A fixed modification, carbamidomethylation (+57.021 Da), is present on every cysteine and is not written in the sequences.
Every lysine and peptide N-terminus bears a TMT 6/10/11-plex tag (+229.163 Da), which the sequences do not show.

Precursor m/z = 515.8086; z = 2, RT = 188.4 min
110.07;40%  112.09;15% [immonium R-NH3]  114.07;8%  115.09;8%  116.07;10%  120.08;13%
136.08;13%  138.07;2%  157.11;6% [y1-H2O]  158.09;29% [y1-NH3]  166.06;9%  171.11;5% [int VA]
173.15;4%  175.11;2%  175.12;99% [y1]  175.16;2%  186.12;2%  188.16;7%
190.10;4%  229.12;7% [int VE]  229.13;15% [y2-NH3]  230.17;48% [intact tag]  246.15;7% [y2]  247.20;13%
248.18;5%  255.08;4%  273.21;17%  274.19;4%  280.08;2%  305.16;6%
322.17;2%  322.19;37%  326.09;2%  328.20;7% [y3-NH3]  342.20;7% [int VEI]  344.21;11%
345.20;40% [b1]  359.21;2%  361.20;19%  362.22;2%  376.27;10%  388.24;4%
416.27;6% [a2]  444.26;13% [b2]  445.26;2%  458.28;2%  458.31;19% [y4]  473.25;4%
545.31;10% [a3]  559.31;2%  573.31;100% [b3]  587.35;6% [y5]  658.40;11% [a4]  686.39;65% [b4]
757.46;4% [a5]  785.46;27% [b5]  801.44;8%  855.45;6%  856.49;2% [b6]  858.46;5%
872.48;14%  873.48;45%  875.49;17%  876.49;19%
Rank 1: DVEIVAR (confidence 90%); DVELVAR (confidence 5%)
The sequence fits with Ile and with Leu.
PTMs: only the fixed ones | Error: +0.5 ppm | Bonds covered: 6 of 6 | Measured neutral mass: 1029.603 Da

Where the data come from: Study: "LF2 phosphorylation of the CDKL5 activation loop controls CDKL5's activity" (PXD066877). The analysed material came from Chlamydomonas reinhardtii. Recorded for this sample: method: TMT 6-plex, Q Exactive Plus. Peptides were produced with trypsin as the protease. Spectra were acquired by HCD fragmentation.